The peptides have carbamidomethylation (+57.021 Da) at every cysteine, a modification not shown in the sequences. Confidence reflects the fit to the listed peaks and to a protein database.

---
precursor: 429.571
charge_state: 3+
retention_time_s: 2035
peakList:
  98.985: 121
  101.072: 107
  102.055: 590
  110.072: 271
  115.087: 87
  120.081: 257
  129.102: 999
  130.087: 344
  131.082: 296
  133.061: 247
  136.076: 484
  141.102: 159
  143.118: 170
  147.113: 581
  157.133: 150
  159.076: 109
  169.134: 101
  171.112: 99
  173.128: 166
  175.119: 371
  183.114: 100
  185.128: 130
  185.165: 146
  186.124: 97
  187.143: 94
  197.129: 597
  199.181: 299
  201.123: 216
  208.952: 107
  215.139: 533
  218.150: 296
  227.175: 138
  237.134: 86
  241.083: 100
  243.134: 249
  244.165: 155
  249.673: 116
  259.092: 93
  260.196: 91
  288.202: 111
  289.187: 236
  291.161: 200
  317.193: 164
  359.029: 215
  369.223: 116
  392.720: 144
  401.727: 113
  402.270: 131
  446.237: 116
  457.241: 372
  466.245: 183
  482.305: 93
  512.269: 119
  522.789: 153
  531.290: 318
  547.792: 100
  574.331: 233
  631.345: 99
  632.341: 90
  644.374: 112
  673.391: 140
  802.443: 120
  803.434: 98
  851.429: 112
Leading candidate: ELLEEVNANKK
ID confidence: 99%
Elemental formula: C55H95N15O20; Monoisotopic mass: 1285.6878 Da; Intensity explained: 35%; Bonds covered: 5 of 10; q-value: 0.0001; Taxon: Giardia intestinalis; Neutral mass: 1285.691 Da; Stretches of unproven order: E1-L2, E5-V6, N7-K10
Labelled peaks: 102.06 = a1, 129.10 = y1-H2O, 130.09 = y1-NH3, 147.11 = y1, 215.14 = a2, 243.13 = b2, 392.72 = y7-H2O++, 401.73 = y7++, 457.24 = y8-H2O++, 466.25 = y8++, 522.79 = y9++, 574.33 = y5, 802.44 = y7

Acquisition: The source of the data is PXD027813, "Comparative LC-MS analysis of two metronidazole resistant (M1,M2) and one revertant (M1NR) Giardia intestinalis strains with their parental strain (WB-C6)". Source species: Giardia lamblia ATCC 50803. The sample: material: trophozoite cells; medium: TYI-S-33; strain: WB-C6; genotype: parental, metronidazole sensitive. The proteins had been digested by trypsin. Acquired on Q Exactive Plus with HCD.